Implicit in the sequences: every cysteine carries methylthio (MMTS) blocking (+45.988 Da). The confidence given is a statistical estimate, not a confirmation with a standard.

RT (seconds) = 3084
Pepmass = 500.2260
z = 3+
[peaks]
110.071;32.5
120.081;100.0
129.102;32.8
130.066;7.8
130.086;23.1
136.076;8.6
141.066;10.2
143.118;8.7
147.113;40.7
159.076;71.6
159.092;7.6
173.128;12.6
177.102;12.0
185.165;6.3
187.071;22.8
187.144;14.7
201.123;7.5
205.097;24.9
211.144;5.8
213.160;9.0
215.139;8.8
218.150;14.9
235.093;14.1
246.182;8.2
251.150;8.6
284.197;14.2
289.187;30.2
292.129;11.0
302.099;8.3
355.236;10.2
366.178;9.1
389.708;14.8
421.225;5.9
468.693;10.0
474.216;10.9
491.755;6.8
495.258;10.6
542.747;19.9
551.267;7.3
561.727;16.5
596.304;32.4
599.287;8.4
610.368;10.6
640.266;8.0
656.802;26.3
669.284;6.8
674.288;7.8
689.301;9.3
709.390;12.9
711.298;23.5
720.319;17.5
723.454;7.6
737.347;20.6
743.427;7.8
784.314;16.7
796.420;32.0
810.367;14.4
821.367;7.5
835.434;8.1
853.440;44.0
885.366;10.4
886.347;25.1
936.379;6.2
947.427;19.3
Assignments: 159.076 a2; 147.113 y1; 129.102 y1-H2O; 110.071 immonium H; 656.802 y11++; 711.298 y6; 130.086 y1-NH3; 187.071 b2; 542.747 y9++; 947.427 y8; 561.727 b10++; 810.367 y7; 474.216 y8++; 689.301 b6; 366.178 int DLH; 599.287 y10++; 302.099 b3; 246.182 y2; 640.266 y5
Matches:
1) DADLHHVACNMVK (confidence 99%)
Molecular formula: C61H99N19O19S3; Share of listed intensity explained: 37%; Backbone bonds with an ion: 10 of 12; Source protein: Similar to human chromosome 1 open reading frame 50 (C5h1orf50, D4A7G9); Observed mass: 1497.656 Da; Order not shown by the fragments: D1-A2, C9-N10

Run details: The sample was obtained from Rattus norvegicus. Conditions of this sample: strain: BXH6 recombinant inbred; material: liver; genotype: wild type. Enzyme: trypsin. Run on Orbitrap Exploris 480, fragmented with HCD.